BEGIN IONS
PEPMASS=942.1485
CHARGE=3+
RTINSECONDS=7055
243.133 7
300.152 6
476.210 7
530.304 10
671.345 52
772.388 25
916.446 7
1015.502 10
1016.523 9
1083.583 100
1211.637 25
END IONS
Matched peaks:
mz,ion
671.345,y7
772.388,y8 +T
1083.583,y11 +PTL
1211.637,y13 +GA
916.446,b9
1015.502,b10 +V
243.133,int. LE
300.152,int. EAV
Best match: VGPFDVTEAVGLDALEGAPTLTPGEAAAR (60%)
Measured neutral mass: 2823.424 Da

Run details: Biological source: Microbacterium sp. Experimental condition: strain: HG3. The peptides result from digestion with trypsin. The measurements were made on Q Exactive HF.